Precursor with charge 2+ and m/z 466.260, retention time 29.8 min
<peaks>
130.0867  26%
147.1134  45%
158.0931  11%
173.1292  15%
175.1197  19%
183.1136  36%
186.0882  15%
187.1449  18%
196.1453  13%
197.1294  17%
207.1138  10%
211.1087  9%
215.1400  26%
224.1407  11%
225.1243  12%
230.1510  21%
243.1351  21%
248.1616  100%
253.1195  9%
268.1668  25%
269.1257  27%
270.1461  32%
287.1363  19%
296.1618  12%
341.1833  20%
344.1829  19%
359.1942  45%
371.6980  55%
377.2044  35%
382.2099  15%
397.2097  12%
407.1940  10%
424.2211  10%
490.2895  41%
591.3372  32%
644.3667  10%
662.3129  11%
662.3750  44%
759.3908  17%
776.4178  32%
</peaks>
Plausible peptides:
1. (+42.01)-INATLETK, 0.99
Modified residues: acetylation on the N-terminus; Calculated mass: 930.5022 Da; Bonds covered: 7 of 7; Neutral mass: 930.505 Da; Stretches of unproven order: none
Identified fragments:
| m/z | ion |
|---|---|
| 248.1616 | y2 |
| 147.1134 | y1 |
| 359.1942 | y3-H2O |
| 662.3750 | y6 |
| 490.2895 | y4 |
| 377.2044 | y3 |
| 776.4178 | y7 |
| 591.3372 | y5 |
| 270.1461 | b2 |
| 269.1257 | int NAT-H2O |
| 130.0867 | y1-NH3 |
| 215.1400 | int TL |
| 230.1510 | y2-H2O |
| 243.1351 | int LE |
| 341.1833 | b3 |
| 344.1829 | int TLE |
| 287.1363 | int NAT |
| 187.1449 | int TL-CO |
| 759.3908 | y7-NH3 |
| 197.1294 | int TL-H2O |
| 186.0882 | int NA |
| 225.1243 | int LE-H2O |
| 158.0931 | int NA-CO |
| 424.2211 | b4-H2O |
| 644.3667 | y6-H2O |
| 253.1195 | b2-NH3 |

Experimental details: Organism(s): Homo sapiens. Conditions of this sample: clinical group: histologically normal; time: fetal; material: heart; extract: SDS-PAGE gel protein fractionation; method: gel fractionation, LTQ Orbitrap Velos; fraction: 06. Enzyme: trypsin. These are HCD spectra.